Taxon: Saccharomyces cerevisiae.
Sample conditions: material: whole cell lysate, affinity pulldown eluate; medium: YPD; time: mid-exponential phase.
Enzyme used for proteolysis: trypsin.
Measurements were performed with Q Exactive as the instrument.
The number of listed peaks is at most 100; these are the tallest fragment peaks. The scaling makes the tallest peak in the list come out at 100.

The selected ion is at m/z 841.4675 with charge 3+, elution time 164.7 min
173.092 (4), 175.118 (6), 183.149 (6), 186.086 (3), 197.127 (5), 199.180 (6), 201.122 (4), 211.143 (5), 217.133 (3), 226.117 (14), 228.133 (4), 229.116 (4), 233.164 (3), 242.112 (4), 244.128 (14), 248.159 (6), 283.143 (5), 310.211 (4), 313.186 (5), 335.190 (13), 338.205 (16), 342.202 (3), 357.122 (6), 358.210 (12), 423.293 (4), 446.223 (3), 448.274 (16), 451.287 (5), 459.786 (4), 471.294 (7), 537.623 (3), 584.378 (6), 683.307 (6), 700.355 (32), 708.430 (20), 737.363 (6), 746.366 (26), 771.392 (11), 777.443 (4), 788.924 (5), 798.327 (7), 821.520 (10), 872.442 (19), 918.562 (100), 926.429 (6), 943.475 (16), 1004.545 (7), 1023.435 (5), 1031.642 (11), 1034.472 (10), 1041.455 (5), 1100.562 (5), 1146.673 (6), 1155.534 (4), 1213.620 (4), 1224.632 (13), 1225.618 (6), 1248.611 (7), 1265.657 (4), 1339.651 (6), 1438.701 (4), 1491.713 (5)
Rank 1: [Gln->pyro-Glu]-QLLIDKFYEDKDIPIFILSTK
Confidence in the match: very high
Other contenders: n/a
Chemical formula: C121H188N24O34
Precursor mass error: +3.4 ppm
Explained intensity: 58%
Backbone bonds with an ion: 12 of 20
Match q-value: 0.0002
Organism: Saccharomyces cerevisiae
Neutral mass: 2521.381 Da
Residues the ladder does not order: Q1-L3, D5-Y8, E9-D10, F16-I17, T20-K21
Matched peaks:
- y2, 248.16
- y3, 335.19
- y4, 448.27
- y6, 708.43
- y7, 821.52
- y8, 918.56
- y8 2+, 459.79
- y9, 1031.64
- y10, 1146.67
- b3, 338.21
- b4, 451.29
- b8, 1004.55
- b10, 1248.61
- b12, 1491.71
- b12 2+, 746.37
- b12-H2O 2+, 737.36
- a2, 197.13
- a3, 310.21
- a4, 423.29
- internal IP-CO, 183.15
- internal LS, 201.12
- internal IP, 211.14
- internal ID, 229.12
- internal DK, 244.13
- internal LID, 342.20
- internal PIF, 358.21
- internal IPIF, 471.29
- internal PIFIL, 584.38